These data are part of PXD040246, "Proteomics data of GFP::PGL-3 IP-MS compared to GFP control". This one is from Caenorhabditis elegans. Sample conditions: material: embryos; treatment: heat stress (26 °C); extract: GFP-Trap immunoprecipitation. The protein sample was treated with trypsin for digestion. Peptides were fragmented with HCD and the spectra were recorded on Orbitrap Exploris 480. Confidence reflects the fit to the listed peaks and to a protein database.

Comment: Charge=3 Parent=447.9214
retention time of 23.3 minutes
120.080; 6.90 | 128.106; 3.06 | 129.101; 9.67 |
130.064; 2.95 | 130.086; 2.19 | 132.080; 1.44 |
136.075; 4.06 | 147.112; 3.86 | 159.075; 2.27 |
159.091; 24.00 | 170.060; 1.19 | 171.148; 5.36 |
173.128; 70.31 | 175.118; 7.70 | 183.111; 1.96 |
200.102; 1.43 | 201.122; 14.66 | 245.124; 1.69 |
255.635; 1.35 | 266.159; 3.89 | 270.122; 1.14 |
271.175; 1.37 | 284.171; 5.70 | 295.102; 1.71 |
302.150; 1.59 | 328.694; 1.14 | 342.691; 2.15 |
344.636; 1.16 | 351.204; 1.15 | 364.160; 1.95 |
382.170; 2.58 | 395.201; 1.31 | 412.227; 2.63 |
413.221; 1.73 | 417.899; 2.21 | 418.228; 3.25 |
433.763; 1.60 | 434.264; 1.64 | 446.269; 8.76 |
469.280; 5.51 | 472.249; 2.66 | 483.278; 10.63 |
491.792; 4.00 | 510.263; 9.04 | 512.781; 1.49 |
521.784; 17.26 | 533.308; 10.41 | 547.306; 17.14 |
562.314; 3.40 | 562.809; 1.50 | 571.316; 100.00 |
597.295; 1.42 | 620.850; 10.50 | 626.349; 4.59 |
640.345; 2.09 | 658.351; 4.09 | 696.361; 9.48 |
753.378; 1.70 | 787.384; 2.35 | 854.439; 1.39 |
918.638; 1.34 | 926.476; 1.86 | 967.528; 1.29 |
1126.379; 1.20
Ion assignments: 175.118 = y1 +R; 446.269 = y4 +GTL; 658.351 = y6 +PD; 787.384 = y7 +E; 472.249 = y8^2 +R; 521.784 = y9^2 +V; 571.316 = y10^2 +V; 620.850 = y11^2 +V; 201.122 = b2 +TV; 271.175 = y2-17; 512.781 = y9-18^2; 562.314 = y10-18^2; 562.809 = y10-17^2; 183.111 = b2-18; 173.128 = a2; 159.075 = int GT
Top hit: TVVVREPDGTLR
Est. probability: 0.99
Theoretical neutral mass: 1340.7412 Da; Mass error: +0.9 ppm; Intensity explained: 57%; Bonds covered: 8 of 11; Taxon: Caenorhabditis elegans; Neutral mass: 1340.742 Da; Order not shown by the fragments: P7-D8, G9-L11